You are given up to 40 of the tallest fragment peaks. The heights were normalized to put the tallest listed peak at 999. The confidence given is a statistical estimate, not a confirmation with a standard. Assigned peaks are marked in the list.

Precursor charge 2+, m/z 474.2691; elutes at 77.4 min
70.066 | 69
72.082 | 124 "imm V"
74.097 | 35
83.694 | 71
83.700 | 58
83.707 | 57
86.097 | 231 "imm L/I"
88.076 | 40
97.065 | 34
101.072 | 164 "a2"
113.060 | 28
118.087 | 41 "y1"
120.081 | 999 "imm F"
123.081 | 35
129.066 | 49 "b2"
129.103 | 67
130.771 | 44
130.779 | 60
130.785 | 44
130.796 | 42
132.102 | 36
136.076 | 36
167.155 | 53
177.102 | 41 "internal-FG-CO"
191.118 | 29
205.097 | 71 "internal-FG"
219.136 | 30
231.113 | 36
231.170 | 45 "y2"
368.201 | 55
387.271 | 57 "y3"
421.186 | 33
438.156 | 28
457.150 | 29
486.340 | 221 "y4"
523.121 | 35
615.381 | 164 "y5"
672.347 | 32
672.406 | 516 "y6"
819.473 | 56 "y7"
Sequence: GAFGEVRLV
Reliability: 99%
Modifications: none | Chemical formula: C43H70N12O12 | Theoretical neutral mass: 946.5236 Da | Explained intensity: 71% | Bonds covered: 7 of 8 | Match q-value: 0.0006

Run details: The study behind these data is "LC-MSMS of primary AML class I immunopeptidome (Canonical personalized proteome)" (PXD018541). Species of origin: Homo sapiens. Sample details: material: leukemic blasts; clinical group: acute myeloid leukemia; extract: MHC class I peptides. Digestion: none; peptides measured without protease treatment. MS/MS acquired on Q Exactive HF.